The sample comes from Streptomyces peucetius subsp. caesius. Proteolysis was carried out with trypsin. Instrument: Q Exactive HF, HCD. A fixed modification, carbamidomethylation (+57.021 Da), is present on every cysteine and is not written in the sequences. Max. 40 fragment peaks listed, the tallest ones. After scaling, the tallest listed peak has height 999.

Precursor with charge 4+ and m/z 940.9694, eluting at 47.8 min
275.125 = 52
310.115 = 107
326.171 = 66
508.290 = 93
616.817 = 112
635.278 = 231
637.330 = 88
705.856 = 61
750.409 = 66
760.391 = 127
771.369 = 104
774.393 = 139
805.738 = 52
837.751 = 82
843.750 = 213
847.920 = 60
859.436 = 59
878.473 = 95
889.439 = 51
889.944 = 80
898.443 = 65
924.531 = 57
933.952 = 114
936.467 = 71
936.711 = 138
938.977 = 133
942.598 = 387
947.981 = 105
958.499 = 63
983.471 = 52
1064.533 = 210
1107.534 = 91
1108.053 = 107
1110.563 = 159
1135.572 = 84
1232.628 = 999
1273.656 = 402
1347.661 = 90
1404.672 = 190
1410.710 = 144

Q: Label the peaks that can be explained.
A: 508.290 = y4, 637.330 = y5, 750.409 = y6, 878.473 = y7, 1064.533 = y9, 1135.572 = y10, 1232.628 = y11, 616.817 = y11^2+, 1347.661 = y12, 1404.672 = y13, 771.369 = y14^2+, 933.952 = y17^2+, 983.471 = y18^2+, 1107.534 = y20^2+, 859.436 = b8, 958.499 = b9, 1273.656 = b12, 1410.710 = b13, 705.856 = b13^2+, 774.393 = b14^2+, 847.920 = b15^2+, 898.443 = b16^2+, 947.981 = b17^2+, 1110.563 = b20^2+, 843.750 = b23^3+, 889.439 = b16-H2O^2+, 889.944 = b16-NH3^2+, 938.977 = b17-H2O^2+, 936.467 = precursor-H2O^4+, 936.711 = precursor-NH3^4+, 275.125 = internal HH, 310.115 = internal DHG, 326.171 = internal PLD, 635.278 = internal PLDHGD

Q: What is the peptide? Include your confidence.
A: ASYRQPGVVLSDHHFTVPLDHGDPAGEQIELYGR, confident